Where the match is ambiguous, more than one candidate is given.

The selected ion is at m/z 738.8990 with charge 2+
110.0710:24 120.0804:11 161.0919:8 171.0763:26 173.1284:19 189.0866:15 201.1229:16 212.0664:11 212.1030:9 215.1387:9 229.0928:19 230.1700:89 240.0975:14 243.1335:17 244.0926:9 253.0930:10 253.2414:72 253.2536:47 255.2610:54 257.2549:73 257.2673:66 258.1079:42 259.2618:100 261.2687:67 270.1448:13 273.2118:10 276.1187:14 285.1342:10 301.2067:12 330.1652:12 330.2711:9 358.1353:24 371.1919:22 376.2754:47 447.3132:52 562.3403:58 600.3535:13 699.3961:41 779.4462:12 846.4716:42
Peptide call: TSSLEIFHDAK[+229.1629]
Probability correct: 0.99
Mods: a TMT 6/10/11-plex tag on K11
Chemical formula: C63[13C]4H106N15[15N]O21
Monoisotopic mass: 1475.7823 Da
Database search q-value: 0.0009
Source protein: Vitellinogen open beta-sheet domain-containing protein (MGAL_10B011716, A0A8B6HL13)
Protein positions: 976-986
Taxon: Mytilus galloprovincialis
Observed mass: 1475.783 Da
Stretches of unproven order: T1-S2, L4-I6
Peak annotations:
ion	m/z
Imm-H	110.0710
Imm-F	120.0804
a2	161.0919
b2-H2O	171.0763
b2	189.0866
whole tag	230.1700
b3-H2O	258.1079
b3	276.1187
internal-SLE	330.1652
b4-H2O	371.1919
y1	376.2754
y2	447.3132
y3	562.3403
y4	699.3961
y5	846.4716

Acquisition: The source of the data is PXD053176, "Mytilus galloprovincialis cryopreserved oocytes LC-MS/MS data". Sampled organism(s): Mytilus galloprovincialis. Recorded for this sample: material: oocytes; multiplexed conditions: seawater control, DMSO 1.5 M, ethylene glycol 1.5 M, each cryoprotectant with flash freezing or monitored slow freezing; fraction: 2. The digestion used trypsin. The mass spectrometer used for acquisition was LTQ Orbitrap Elite.